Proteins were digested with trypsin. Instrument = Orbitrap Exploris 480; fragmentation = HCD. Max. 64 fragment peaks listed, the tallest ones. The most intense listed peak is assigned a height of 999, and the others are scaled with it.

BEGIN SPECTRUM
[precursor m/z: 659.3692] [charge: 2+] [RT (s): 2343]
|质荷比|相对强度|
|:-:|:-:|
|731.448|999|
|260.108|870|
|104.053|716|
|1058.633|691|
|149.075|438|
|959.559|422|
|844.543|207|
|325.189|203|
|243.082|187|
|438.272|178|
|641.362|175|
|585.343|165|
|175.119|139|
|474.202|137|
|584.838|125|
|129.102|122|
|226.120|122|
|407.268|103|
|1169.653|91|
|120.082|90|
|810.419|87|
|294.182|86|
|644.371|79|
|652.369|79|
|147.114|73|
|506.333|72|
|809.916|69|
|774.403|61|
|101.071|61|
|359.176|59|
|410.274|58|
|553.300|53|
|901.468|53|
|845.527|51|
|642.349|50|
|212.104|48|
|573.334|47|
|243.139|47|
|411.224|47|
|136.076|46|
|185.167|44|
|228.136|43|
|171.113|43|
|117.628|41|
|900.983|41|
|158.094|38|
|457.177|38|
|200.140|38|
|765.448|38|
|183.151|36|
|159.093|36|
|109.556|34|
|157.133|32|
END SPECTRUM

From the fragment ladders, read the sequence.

The precursor, m/z 659.3692 with charge state 2+, has neutral mass 1316.724 Da.

y-ion ladder, read starting at the C-terminus, from H2O plus a proton (19.018):
y1 147.114: +128.096 = K
y2 294.182: +147.068 = F
y3 407.268: +113.086 = L/I
y4 506.333: +99.065 = V
y6 731.448: +225.115 = perhaps P + Q (order unknown)
y8 959.559: +228.111 = perhaps D + L/I, or E + V, or M + P (order unknown)
y9 1058.633: +99.074 = V
MH+ - last y ion: 259.10 = perhaps C + R, or M + Q (order unknown)

b series, reading in from the N-terminus, initial value a proton (1.007):
b2 260.108: +259.101 = perhaps C + R, or M + Q (order unknown)
b3 359.176: +99.068 = V
b4 474.202: +115.026 = D

Between the cleavages of b 474.202 and y 731.448, by the precursor mass: 113.09 = L/I

Combined: [259.101]VDL[225.115]VLFK. These steps give only the mass of each gap. L = Leu or Ile.

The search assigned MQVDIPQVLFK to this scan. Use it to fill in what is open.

MQ accounts for the 259.101 gap (calc. 259.099).
PQ accounts for the 225.115 gap (calc. 225.111).
The whole peptide comes to 1316.716 Da, against 1316.724 measured.

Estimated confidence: almost certain
Annotation:
y1 +K	147.114
y2 +F	294.182
y3 +L	407.268
y4 +V	506.333
y6 +PQ	731.448
y8 +DI	959.559
y9 +V	1058.633
b2 +MQ	260.108
b3 +V	359.176
b4 +D	474.202
y1-H2O	129.102
y10-NH3	1169.653
y10-H2O 2+	584.838
b2-NH3	243.082
b4-NH3	457.177
int. QV-CO	200.140
int. PQ	226.120
int. QV	228.136
int. PQV	325.189
int. IPQV	438.272
int. PQVLF	585.343
Imm-Q	101.071
Imm-M	104.053
Imm-F	120.082